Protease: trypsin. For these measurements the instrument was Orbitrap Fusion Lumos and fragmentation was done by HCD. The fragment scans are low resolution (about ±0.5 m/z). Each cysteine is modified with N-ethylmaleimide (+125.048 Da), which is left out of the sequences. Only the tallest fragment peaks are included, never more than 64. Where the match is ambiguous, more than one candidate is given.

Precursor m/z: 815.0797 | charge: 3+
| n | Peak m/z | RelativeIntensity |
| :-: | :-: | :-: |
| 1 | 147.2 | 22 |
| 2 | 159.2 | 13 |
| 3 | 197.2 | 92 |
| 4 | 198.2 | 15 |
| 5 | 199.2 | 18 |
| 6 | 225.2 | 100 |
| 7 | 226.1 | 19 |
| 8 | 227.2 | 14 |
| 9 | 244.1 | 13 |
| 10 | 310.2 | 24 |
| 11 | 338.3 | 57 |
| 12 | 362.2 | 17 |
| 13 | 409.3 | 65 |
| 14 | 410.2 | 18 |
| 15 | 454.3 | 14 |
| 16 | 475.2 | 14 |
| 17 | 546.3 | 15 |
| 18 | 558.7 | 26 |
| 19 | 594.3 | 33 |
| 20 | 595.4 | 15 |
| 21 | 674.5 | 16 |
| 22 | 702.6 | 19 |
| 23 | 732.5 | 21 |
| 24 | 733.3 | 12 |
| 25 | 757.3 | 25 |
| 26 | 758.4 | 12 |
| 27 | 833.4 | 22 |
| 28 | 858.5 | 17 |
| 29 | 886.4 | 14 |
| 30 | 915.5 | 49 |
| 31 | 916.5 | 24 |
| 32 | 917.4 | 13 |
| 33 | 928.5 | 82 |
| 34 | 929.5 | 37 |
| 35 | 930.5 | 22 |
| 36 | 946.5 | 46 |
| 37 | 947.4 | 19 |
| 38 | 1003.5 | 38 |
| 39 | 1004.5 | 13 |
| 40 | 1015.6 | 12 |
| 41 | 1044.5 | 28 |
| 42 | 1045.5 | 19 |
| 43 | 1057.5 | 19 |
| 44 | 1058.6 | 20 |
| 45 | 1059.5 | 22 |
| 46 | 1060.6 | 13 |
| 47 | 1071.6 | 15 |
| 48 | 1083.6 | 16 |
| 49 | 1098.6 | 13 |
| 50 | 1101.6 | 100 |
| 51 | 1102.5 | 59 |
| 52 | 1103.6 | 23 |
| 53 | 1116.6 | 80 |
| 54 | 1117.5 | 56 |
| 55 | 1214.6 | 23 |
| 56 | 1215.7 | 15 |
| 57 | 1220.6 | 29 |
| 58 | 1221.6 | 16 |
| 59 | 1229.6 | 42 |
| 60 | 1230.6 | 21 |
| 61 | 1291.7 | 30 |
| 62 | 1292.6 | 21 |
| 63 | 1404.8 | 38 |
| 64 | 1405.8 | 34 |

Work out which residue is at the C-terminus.
K = lysine.

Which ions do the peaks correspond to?
147.2 -> y1 | 310.2 -> y2 | 409.3 -> y3 | 594.3 -> y5 | 757.3 -> y6 | 858.5 -> y7 | 915.5 -> y8 | 1044.5 -> y9 | 1101.6 -> y10 | 1214.6 -> y11 | 833.4 -> b6 | 946.5 -> b7 | 1059.5 -> b8 | 1116.6 -> b9 | 558.7 -> b9++ | 1229.6 -> b10 | 1083.6 -> y10-H2O | 1098.6 -> b9-H2O | 1058.6 -> y19++ or b19-H2O++ | 410.2 -> y3 M+1 | 595.4 -> y5 M+1 | 758.4 -> y6 M+1 | 916.5 -> y8 M+1 | 947.4 -> b7 M+1 | 1045.5 -> y9 M+1 | 1060.6 -> b8 M+1 | 1102.5 -> y10 M+1 | 1117.5 -> b9 M+1 | 1215.7 -> y11 M+1 | 1230.6 -> b10 M+1

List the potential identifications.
{"CVDKFDIIGIIGEGTYGQVYK": "99%"}

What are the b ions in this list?
b6, b7, b8, b9 and b10.

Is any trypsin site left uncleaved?
n = 1; after K4.

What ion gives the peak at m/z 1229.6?
The identity of the m/z 1229.6 peak is b10: the first 10 residues (CVDKFDIIGI), charge 1+.

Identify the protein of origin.
Cyclin-dependent kinase 12 (CDK12, Q9NYV4, Homo sapiens), residues 723 to 743 (other genes whose proteins hold it: 3).